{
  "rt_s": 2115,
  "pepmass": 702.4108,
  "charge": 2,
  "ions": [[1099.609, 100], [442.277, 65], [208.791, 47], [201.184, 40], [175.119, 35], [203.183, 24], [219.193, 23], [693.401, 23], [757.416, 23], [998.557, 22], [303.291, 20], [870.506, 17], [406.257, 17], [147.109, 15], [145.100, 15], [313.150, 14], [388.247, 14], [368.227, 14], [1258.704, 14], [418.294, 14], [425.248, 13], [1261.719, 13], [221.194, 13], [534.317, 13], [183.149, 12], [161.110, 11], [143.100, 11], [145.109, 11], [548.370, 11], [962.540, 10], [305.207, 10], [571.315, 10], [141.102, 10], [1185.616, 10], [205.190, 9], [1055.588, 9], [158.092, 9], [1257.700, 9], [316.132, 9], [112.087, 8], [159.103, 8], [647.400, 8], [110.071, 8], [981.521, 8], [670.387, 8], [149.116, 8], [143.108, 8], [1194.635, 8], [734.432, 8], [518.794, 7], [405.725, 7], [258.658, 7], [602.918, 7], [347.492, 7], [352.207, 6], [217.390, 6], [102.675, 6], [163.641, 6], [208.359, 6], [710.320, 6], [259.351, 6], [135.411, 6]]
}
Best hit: [+304.2054]-TQLSVEGPIR [almost certain, 99%]
Mods: an iTRAQ 8-plex tag on the N-terminus | Precursor error: -1.2 ppm | Intensity explained: 34% | Bond coverage: 7 of 9 | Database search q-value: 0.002 | Observed mass: 1402.807 Da
Identified fragments:
imm. R-NH3: 112.087
y1-NH3: 158.092
y1: 175.119
y3-NH3: 368.227
b1: 406.257
y4-NH3: 425.248
y4: 442.277
b2: 534.317
y5: 571.315
b3: 647.400
y6: 670.387
precursor-H2O++: 693.401
b4: 734.432
y7: 757.416
y8: 870.506
b6: 962.540
y9-NH3: 981.521
y9: 998.557

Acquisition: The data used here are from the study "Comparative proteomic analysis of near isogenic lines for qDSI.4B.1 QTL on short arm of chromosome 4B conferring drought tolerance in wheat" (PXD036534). The material is from Triticum aestivum. Sample conditions: strain: near-isogenic line pair qDSI.4B.1-8; material: flag leaf; time: 7 days after anthesis; fraction: 8. Proteins were digested with trypsin. Spectrometer: Q Exactive HF.